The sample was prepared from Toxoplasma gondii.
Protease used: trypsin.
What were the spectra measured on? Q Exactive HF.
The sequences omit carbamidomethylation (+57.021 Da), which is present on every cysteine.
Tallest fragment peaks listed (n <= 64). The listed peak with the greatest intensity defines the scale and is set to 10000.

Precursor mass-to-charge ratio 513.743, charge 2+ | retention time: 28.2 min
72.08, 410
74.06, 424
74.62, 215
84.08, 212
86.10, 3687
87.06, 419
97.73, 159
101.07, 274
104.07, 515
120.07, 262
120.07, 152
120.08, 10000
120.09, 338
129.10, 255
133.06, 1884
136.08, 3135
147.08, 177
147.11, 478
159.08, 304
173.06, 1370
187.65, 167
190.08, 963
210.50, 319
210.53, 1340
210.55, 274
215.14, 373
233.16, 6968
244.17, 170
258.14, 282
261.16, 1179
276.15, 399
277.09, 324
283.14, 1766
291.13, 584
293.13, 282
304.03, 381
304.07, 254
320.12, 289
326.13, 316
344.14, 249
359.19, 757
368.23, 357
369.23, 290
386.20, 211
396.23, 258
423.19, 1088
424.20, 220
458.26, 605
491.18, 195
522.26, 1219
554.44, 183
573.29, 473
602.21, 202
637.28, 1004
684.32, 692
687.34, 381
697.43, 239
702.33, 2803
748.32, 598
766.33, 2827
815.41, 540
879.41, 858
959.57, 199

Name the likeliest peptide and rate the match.
FLEDVM[Oxidation]EK [99%]

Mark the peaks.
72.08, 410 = imm(V)
74.06, 424 = unassigned
74.62, 215 = unassigned
84.08, 212 = imm(K-NH3)
86.10, 3687 = imm(L/I)
87.06, 419 = unassigned
97.73, 159 = unassigned
101.07, 274 = unassigned
104.07, 515 = unassigned
120.07, 262 = unassigned
120.07, 152 = unassigned
120.08, 10000 = imm(F)
120.09, 338 = unassigned
129.10, 255 = y1-H2O
133.06, 1884 = unassigned
136.08, 3135 = unassigned
147.08, 177 = unassigned
147.11, 478 = y1
159.08, 304 = unassigned
173.06, 1370 = unassigned
187.65, 167 = unassigned
190.08, 963 = unassigned
210.50, 319 = unassigned
210.53, 1340 = unassigned
210.55, 274 = unassigned
215.14, 373 = unassigned
233.16, 6968 = a2
244.17, 170 = unassigned
258.14, 282 = y2-H2O
261.16, 1179 = b2
276.15, 399 = y2
277.09, 324 = internal-M[Oxidation]E
283.14, 1766 = unassigned
291.13, 584 = unassigned
293.13, 282 = unassigned
304.03, 381 = unassigned
304.07, 254 = unassigned
320.12, 289 = unassigned
326.13, 316 = internal-EDV-H2O
344.14, 249 = internal-EDV
359.19, 757 = y3-CH4SO
368.23, 357 = unassigned
369.23, 290 = unassigned
386.20, 211 = unassigned
396.23, 258 = unassigned
423.19, 1088 = y3
424.20, 220 = unassigned
458.26, 605 = y4-CH4SO
491.18, 195 = internal-EDVM[Oxidation]
522.26, 1219 = y4
554.44, 183 = unassigned
573.29, 473 = y5-CH4SO
602.21, 202 = unassigned
637.28, 1004 = y5
684.32, 692 = unassigned
687.34, 381 = unassigned
697.43, 239 = unassigned
702.33, 2803 = y6-CH4SO
748.32, 598 = y6-H2O
766.33, 2827 = y6
815.41, 540 = y7-CH4SO
879.41, 858 = y7
959.57, 199 = unassigned

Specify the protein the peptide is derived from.
Ribosomal protein RPL17 (RPL17, A0A125YQZ8), residues 53 to 60.